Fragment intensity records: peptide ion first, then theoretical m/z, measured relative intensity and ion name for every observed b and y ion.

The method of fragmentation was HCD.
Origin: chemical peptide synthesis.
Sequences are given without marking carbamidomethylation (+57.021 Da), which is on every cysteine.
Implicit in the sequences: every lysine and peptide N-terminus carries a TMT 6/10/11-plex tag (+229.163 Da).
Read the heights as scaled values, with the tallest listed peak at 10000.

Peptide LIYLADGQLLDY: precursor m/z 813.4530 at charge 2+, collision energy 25
182.081 [1667] <y1>
297.108 [3557] <y2>
343.254 [889] <b1>
410.192 [2444] <y3>
456.338 [2667] <b2>
523.276 [778] <y4>
619.402 [4666] <b3>
732.486 [8112] <b4>
803.523 [8665] <b5>
918.550 [4444] <b6>
975.571 [1890] <b7>
1103.630 [10000] <b8>
1216.714 [4221] <b9>
1329.798 [1000] <b10>

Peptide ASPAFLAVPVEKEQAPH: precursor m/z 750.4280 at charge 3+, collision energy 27
156.077 [6401] <y1>
253.130 [9399] <y2>
324.167 [1000] <y3>
388.239 [1300] <b2>
452.225 [400] <y4>
469.766 [600] <y6^2>
534.288 [300] <y7^2>
556.329 [1500] <b4>
581.268 [500] <y5>
632.348 [10000] <y9^2>
681.883 [1500] <y10^2>
703.398 [7598] <b5>
717.401 [1400] <y11^2>
773.943 [500] <y12^2>
816.482 [2100] <b6>
835.008 [800] <b12^2>
887.519 [5298] <b7>
899.529 [1200] <b13^2>
931.522 [300] <y15^2>
938.526 [900] <y6>
963.559 [3301] <b14^2>
986.587 [4500] <b8>
999.077 [8501] <b15^2>
1067.568 [600] <y7>
1166.637 [500] <y8>
1263.689 [7402] <y9>

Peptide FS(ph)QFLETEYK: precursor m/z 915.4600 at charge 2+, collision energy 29
376.276 [8198] <y1>
377.239 [8799] <b1>
539.339 [10000] <y2>
544.237 [3601] <b2>
668.382 [3101] <y3>
672.296 [1000] <b3>
769.429 [9600] <y4>
819.364 [3601] <b4>
898.472 [8501] <y5>
932.448 [3999] <b5>
1011.556 [7202] <y6>
1061.491 [3000] <b6>
1158.624 [4800] <y7>
1286.683 [6401] <y8>
1291.581 [1400] <b8>
1454.644 [1899] <b9>

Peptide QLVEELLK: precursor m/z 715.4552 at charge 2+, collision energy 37
358.229 [10000] <b1>
376.276 [6001] <y1>
471.313 [5801] <b2>
489.360 [4700] <y2>
570.381 [4299] <b3>
602.444 [3999] <y3>
699.424 [4500] <b4>
731.486 [2300] <y4>
828.466 [5000] <b5>
860.529 [4600] <y5>
941.551 [4299] <b6>
959.597 [2800] <y6>
1054.635 [2400] <b7>
1072.682 [4099] <y7>

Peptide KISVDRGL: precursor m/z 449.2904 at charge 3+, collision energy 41
132.102 [3201] <y1>
189.123 [2000] <y2>
294.218 [4099] <b1^2>
345.224 [10000] <y3>
350.760 [2700] <b2^2>
394.276 [8901] <b3^2>
443.810 [2000] <b4^2>
460.251 [800] <y4>
501.323 [9702] <b5^2>
559.320 [1300] <y5>
587.428 [500] <b1>
646.352 [3899] <y6>
700.512 [300] <b2>
759.436 [2400] <y7>
787.544 [200] <b3>
1001.640 [200] <b5>

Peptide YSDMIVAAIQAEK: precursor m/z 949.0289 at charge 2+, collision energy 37
376.276 [4700] <y1>
393.234 [2400] <b1>
480.266 [1100] <b2>
505.318 [2000] <y2>
576.355 [3101] <y3>
595.292 [10000] <b3>
704.414 [3101] <y4>
726.333 [6499] <b4>
817.498 [2100] <y5>
839.417 [6499] <b5>
888.535 [2700] <y6>
938.485 [4600] <b6>
959.572 [3401] <y7>
1009.523 [4099] <b7>
1058.641 [2500] <y8>
1080.560 [4099] <b8>
1171.725 [800] <y9>
1193.644 [1600] <b9>
1302.765 [1300] <y10>
1321.702 [700] <b10>
1392.740 [300] <b11>
1417.792 [300] <y11>
1504.824 [600] <y12>
1521.782 [300] <b12>

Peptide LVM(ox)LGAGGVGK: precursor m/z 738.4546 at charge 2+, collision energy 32
343.254 [10000] <b1>
376.276 [2000] <y1>
433.297 [5200] <y2>
442.323 [8901] <b2>
444.279 [200] <y8^2>
532.366 [1300] <y3>
567.331 [100] <y10^2>
589.358 [4700] <b3>
646.409 [5698] <y5>
702.442 [2000] <b4>
717.446 [2800] <y6>
759.464 [1200] <b5>
774.467 [9399] <y7>
830.501 [1500] <b6>
887.551 [5498] <y8>
944.544 [800] <b8>
1034.587 [2300] <y9>
1043.612 [1000] <b9>
1100.634 [300] <b10>
1133.655 [2200] <y10>

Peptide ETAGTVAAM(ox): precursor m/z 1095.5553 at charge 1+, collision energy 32
359.213 [2700] <b1>
460.260 [2300] <b2>
531.298 [3201] <b3>
588.319 [3101] <b4>
689.367 [8398] <b5>
788.435 [8101] <b6>
859.472 [10000] <b7>
930.509 [7500] <b8>

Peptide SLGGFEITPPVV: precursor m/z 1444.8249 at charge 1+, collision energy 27
317.202 [100] <b1>
411.260 [2300] <y4>
430.286 [200] <b2>
487.308 [100] <b3>
512.308 [200] <y5>
544.329 [100] <b4>
691.398 [400] <b5>
820.440 [1700] <b6>
933.524 [3301] <b7>
1034.572 [10000] <b8>
1131.625 [200] <b9>
1327.746 [600] <b11>

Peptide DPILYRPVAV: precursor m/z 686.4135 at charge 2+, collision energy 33
118.086 [200] <y1>
189.123 [300] <y2>
345.197 [10000] <b1>
385.245 [1000] <y4>
442.250 [200] <b2>
494.295 [4099] <b6^2>
514.319 [200] <y9^2>
541.346 [300] <y5>
555.334 [1000] <b3>
592.355 [800] <b8^2>
627.874 [2100] <b9^2>
668.418 [2000] <b4>
704.409 [600] <y6>
817.493 [600] <y7>
831.481 [600] <b5>
930.577 [200] <y8>
987.582 [200] <b6>
1027.630 [7402] <y9>

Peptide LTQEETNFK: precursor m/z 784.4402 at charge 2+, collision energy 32
343.254 [10000] <b1>
376.276 [6099] <y1>
444.302 [4500] <b2>
523.344 [3999] <y2>
572.361 [3301] <b3>
637.387 [3501] <y3>
701.403 [4800] <b4>
738.435 [5801] <y4>
830.446 [5000] <b5>
867.477 [4600] <y5>
931.493 [2400] <b6>
996.520 [4099] <y6>
1045.536 [3999] <b7>
1124.578 [3201] <y7>
1192.605 [2900] <b8>
1225.626 [9199] <y8>

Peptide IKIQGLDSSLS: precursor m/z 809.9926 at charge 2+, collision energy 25
219.134 [400] <y2>
343.254 [700] <b1>
499.842 [500] <b5^2>
556.384 [1500] <b6^2>
613.897 [9902] <b7^2>
657.413 [2800] <b8^2>
678.330 [100] <y7>
700.512 [500] <b2>
700.929 [9302] <b9^2>
757.471 [10000] <b10^2>
806.389 [200] <y8>
813.596 [500] <b3>
941.655 [400] <b4>
998.676 [100] <b5>
1111.760 [200] <b6>
1226.787 [100] <b7>
1276.731 [200] <y10>
1313.819 [100] <b8>
1400.851 [100] <b9>

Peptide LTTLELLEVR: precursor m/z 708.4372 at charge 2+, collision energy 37
175.119 [4900] <y1>
274.187 [10000] <y2>
343.254 [3401] <b1>
403.230 [400] <y3>
444.302 [1500] <b2>
516.314 [400] <y4>
545.350 [1801] <b3>
629.398 [2500] <y5>
658.434 [1899] <b4>
758.441 [800] <y6>
787.476 [7598] <b5>
871.525 [1000] <y7>
900.560 [5801] <b6>
972.572 [1700] <y8>
1013.644 [2700] <b7>
1073.620 [4500] <y9>
1142.687 [3799] <b8>
1241.755 [900] <b9>